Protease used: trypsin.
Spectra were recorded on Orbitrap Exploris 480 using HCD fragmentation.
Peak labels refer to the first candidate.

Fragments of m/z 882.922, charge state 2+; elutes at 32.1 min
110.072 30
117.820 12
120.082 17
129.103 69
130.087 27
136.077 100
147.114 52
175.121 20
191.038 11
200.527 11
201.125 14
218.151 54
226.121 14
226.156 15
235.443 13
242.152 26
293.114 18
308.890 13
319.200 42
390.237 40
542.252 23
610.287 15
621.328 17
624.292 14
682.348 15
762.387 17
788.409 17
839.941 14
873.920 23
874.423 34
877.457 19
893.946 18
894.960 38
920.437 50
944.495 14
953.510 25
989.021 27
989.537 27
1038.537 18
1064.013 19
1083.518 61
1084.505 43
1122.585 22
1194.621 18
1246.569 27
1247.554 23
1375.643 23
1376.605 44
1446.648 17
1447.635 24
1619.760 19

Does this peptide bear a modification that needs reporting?
No, there is none to report.

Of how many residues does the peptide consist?
Its length is 15 residues.

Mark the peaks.
Y immonium = 136.077, y1-H2O+ = 129.103, y2+ = 218.151, y1+ = 147.114, b8+ = 920.437, y3+ = 319.200, y4+ = 390.237, precursor-H2O++ isotope = 874.423, b10+ = 1246.569, y1-NH3+ = 130.087, b3+ = 242.152, precursor-H2O++ = 873.920, b9++ = 542.252, y13-NH3+ = 1619.760, EY internal = 293.114, F immonium = 120.082, b12+ = 1446.648, y6+ = 682.348, y2-NH3+ = 201.125

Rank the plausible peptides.
GAIRDMFEYYEATAK
Conf.: 0.99
Other contenders: nothing close

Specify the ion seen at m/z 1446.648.
Assignment for m/z 1446.648: b12+, i.e. the first 12 residues (GAIRDMFEYYEA), charge 1+.